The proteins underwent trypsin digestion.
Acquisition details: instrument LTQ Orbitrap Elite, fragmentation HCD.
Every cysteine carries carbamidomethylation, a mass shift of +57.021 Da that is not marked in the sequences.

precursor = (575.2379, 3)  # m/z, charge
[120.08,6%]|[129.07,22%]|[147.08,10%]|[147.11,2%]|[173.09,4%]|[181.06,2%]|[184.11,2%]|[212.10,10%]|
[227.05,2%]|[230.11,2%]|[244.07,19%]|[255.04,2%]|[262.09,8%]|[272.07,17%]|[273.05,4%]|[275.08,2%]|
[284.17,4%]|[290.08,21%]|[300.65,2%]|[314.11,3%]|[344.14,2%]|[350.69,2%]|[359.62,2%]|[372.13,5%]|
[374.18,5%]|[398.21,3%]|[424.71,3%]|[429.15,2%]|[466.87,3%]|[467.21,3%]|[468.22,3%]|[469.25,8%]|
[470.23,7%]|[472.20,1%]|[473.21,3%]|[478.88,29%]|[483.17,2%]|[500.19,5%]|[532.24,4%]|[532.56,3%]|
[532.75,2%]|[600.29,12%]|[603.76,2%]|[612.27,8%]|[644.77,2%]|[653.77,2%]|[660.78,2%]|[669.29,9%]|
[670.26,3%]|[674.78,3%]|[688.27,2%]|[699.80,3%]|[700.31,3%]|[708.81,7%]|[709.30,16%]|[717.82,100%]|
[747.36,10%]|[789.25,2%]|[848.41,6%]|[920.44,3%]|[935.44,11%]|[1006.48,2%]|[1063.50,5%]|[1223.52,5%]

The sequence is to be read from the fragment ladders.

Precursor m/z 575.2379 at 3+ works out to 1722.692 Da neutral mass.

y series | from C-terminus | start H2O + H+ (19.018):
y1 147.11: +128.09 = K
y2 284.17: +137.06 = H
y3 398.21: +114.04 = N
y4 469.25: +71.04 = A
y5 600.29: +131.04 = M
y6 747.36: +147.07 = F
y7 848.41: +101.05 = T
y8 935.44: +87.03 = S
y9 1006.48: +71.04 = A
y10 1063.50: +57.02 = G
y11 1223.52: +160.02 = C(+57.02)
Step from the last y ion to MH+: 500.18 = a gap (residues unknown)

That gives <500.18>CGASTFMANHK; these steps do not settle the rest.

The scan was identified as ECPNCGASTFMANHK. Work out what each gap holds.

EC(cam)PN weighs 500.169, for the gap of 500.18.
Peptide mass: 1722.691 Da (calculated).

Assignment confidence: very strong
Fragment assignments:
* 120.08 = imm F
* 129.07 = internal-GA
* 147.11 = y1
* 184.11 = internal-PN-CO
* 212.10 = internal-PN
* 262.09 = a2
* 272.07 = b2-H2O
* 275.08 = internal-NC
* 284.17 = y2
* 290.08 = b2
* 300.65 = y5(2+)
* 372.13 = internal-CPN
* 374.18 = y6(2+)
* 398.21 = y3
* 424.71 = y7(2+)
* 429.15 = internal-PNCG
* 468.22 = y8(2+)
* 469.25 = y4
* 478.88 = y13(3+)
* 483.17 = b4-H2O
* 500.19 = internal-PNCGA
* 600.29 = y5
* 603.76 = y11-NH3(2+)
* 612.27 = y11(2+)
* 660.78 = y12-NH3(2+)
* 669.29 = y12(2+)
* 708.81 = y13-H2O(2+)
* 709.30 = y13-NH3(2+)
* 717.82 = y13(2+)
* 747.36 = y6
* 848.41 = y7
* 935.44 = y8
* 1006.48 = y9
* 1063.50 = y10
* 1223.52 = y11